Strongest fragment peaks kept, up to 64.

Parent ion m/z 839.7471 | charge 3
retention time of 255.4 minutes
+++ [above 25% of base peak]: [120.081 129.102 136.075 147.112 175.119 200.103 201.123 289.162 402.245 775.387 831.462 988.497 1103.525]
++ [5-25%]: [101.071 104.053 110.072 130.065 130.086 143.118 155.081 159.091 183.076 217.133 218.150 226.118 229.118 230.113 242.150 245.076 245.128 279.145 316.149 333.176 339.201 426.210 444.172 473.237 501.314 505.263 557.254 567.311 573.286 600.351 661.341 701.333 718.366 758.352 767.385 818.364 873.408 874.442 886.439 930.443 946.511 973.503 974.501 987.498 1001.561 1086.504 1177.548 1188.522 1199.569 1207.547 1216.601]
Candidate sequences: {"AQEDISTQLSDILDNVNC[Carbamidomethyl]VINR": "very strong"}
Modified residues: carbamidomethylation on C18 | Calculated monoisotopic mass: 2516.2177 Da | Share of listed intensity explained: 45% | Backbone bonds with an ion: 12 of 21 | Protein match: Protein FAM186B (FAM186B, Q8IYM0) | Taxon: Homo sapiens | Observed mass: 2516.219 Da | Residues whose order the peaks leave open: A1-Q2, E3-D4, S6-I12, N15-V16
Ions assigned: {"imm(Q)": 101.071, "y1+": 175.119, "b2-NH3+": 183.076, "b2+": 200.103, "internal-IS": 201.123, "internal-DI": 229.118, "internal-TQ": 230.113, "internal-QL": 242.150, "internal-ED": 245.076, "y2+": 289.162, "internal-DIS": 316.149, "y3+": 402.245, "b4+": 444.172, "y4+": 501.314, "b5+": 557.254, "y5+": 661.341, "y6+": 775.387, "y8+": 988.497, "y9-NH3+": 1086.504, "y9+": 1103.525, "y10+": 1216.601}

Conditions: Species of origin: Homo sapiens. Enzyme: trypsin. The data were collected using HCD fragmentation.